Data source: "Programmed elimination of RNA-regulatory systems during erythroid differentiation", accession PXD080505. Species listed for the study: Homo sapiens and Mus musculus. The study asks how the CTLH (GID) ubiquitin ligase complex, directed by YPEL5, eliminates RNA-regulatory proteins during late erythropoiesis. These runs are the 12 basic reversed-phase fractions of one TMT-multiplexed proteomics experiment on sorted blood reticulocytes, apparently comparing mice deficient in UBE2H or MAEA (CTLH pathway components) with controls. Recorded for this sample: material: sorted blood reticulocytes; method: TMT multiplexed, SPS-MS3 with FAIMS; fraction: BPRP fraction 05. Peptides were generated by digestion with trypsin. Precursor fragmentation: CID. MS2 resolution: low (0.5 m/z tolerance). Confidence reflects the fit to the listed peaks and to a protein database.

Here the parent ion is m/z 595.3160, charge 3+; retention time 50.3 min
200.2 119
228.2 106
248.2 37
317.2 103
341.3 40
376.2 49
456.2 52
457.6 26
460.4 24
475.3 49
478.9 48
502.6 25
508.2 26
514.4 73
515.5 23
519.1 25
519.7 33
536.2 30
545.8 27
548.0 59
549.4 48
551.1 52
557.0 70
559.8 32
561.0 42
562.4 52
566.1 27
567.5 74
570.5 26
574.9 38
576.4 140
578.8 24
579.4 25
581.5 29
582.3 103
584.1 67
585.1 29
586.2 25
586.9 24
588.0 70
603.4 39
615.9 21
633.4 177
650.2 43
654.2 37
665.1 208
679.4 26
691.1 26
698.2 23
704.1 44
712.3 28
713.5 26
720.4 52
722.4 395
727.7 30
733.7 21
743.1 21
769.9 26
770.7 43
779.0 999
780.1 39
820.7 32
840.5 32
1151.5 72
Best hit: NILDFPQHVSPC(+57.02)K(+229.16) (0.99)
Matched intensity: 62%
Bonds covered: 9 of 12
Organism: Mus musculus
Observed mass: 1782.926 Da
Order not shown by the fragments: N1-I2, P6-Q7, H8-V9
Marked peaks: 200.2 [a2] | 228.2 [b2] | 317.2 [y3^2+] | 341.3 [b3] | 376.2 [y1] | 456.2 [b4] | 478.9 [y6^2+] | 536.2 [y2] | 576.4 [b10^2+] | 582.3 [y8-18^2+] | 603.4 [b5] | 633.4 [y3] | 665.1 [y9^2+] | 720.4 [y4] | 722.4 [y10^2+] | 779.0 [y11^2+] | 1151.5 [b10]